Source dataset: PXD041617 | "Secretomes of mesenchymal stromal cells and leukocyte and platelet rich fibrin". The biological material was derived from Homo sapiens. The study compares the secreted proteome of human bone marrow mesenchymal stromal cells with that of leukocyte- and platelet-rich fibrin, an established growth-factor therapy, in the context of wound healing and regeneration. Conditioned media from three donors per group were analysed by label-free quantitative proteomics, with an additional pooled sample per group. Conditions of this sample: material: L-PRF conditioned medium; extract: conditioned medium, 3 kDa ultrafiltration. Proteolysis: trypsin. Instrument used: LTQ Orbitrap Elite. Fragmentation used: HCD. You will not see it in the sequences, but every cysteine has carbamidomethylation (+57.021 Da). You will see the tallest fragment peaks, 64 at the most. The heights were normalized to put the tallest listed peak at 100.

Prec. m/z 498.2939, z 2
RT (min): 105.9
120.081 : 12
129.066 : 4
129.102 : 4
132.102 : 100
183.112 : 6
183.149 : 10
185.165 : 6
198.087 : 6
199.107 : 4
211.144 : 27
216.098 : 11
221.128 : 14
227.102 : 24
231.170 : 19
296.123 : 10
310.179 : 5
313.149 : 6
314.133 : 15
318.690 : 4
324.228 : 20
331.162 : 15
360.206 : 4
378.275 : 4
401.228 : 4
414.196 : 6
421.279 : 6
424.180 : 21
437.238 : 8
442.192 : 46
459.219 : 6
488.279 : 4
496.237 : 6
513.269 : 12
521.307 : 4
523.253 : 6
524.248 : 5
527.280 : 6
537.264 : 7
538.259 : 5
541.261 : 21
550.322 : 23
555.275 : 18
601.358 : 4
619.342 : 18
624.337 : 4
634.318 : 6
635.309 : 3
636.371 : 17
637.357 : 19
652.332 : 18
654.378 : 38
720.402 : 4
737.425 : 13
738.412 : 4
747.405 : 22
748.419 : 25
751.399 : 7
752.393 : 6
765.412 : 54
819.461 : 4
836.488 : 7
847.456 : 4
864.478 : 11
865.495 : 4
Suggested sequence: LPIPESQVI 99%
Modifications: none
Molecular formula: C46H78N10O14
Monoisotopic mass: 994.5699 Da
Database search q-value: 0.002
Protein: 6-phosphogluconolactonase (PGLS, O95336)
Protein positions: 103-111
Taxon: Homo sapiens
Precursor neutral mass: 994.573 Da
Fragment ions: 132.10 is y1; 765.41 is b7; 442.19 is int PESQ; 211.14 is b2; 550.32 is b5; 747.41 is b7-H2O; 541.26 is int PESQV; 324.23 is b3; 637.36 is b6; 231.17 is y2; 652.33 is int PIPESQ; 619.34 is b6-H2O; 314.13 is int PES; 864.48 is b8; 296.12 is int PES-H2O; 183.15 is a2; 437.24 is int PIPE; 836.49 is a8; 421.28 is b4; 847.46 is b8-NH3